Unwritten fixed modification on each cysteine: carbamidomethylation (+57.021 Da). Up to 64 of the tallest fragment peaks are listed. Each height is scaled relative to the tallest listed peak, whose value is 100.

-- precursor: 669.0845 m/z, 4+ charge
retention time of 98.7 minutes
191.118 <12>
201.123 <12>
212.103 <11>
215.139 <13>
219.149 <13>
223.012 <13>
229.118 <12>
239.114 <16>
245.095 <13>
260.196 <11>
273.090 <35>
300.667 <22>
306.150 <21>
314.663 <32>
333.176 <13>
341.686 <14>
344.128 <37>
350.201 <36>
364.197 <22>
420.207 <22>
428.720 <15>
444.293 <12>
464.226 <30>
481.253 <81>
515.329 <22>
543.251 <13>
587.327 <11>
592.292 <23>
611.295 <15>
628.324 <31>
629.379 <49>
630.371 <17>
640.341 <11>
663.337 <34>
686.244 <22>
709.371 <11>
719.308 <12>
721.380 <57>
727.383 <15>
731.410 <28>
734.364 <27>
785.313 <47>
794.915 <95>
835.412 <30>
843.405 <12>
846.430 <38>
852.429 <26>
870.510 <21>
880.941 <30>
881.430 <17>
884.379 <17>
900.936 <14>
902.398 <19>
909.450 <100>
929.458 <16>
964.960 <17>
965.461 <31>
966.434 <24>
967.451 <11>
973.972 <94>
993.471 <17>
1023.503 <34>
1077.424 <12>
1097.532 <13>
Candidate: KTNHFVEGGDFGNREDQINNLLR, probability 0.99
Molecular formula: C114H177N37O38; Matched intensity: 58%; Backbone bonds with an ion: 12 of 22; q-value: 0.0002; Protein: Large ribosomal subunit protein uL30 (rpl-7, O01802); Protein's organism: Caenorhabditis elegans; Residues the ladder does not order: K1-H4, G12-D16, N20-R23
Assigned peaks:
191.118 <12> none
201.123 <12> VE-28 internal
212.103 <11> none
215.139 <13> none
219.149 <13> none
223.012 <13> none
229.118 <12> VE internal
239.114 <16> none
245.095 <13> none
260.196 <11> none
273.090 <35> none
300.667 <22> none
306.150 <21> b5-17(2+)
314.663 <32> b5(2+)
333.176 <13> none
341.686 <14> none
344.128 <37> none
350.201 <36> none
364.197 <22> b6(2+)
420.207 <22> b7-17(2+)
428.720 <15> b7(2+)
444.293 <12> none
464.226 <30> b4-17
481.253 <81> b4
515.329 <22> y4
543.251 <13> b10(2+)
587.327 <11> none
592.292 <23> none
611.295 <15> b5-17
628.324 <31> b5
629.379 <49> y5
630.371 <17> none
640.341 <11> none
663.337 <34> none
686.244 <22> none
709.371 <11> b6-18
719.308 <12> none
721.380 <57> y12(2+)
727.383 <15> b6
731.410 <28> none
734.364 <27> none
785.313 <47> none
794.915 <95> y13(2+)
835.412 <30> none
843.405 <12> none
846.430 <38> none
852.429 <26> y14(2+)
870.510 <21> y7
880.941 <30> y15(2+)
881.430 <17> none
884.379 <17> none
900.936 <14> y16-17(2+)
902.398 <19> b16(2+)
909.450 <100> y16(2+)
929.458 <16> none
964.960 <17> y17-18(2+)
965.461 <31> y17-17(2+)
966.434 <24> b17(2+)
967.451 <11> none
973.972 <94> y17(2+)
993.471 <17> none
1023.503 <34> y18(2+)
1077.424 <12> none
1097.532 <13> none

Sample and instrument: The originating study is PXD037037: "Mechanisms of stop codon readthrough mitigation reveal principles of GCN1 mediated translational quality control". Species in the dataset: Caenorhabditis elegans and Homo sapiens. Digestion: trypsin. Instrument = Q Exactive HF; fragmentation = HCD.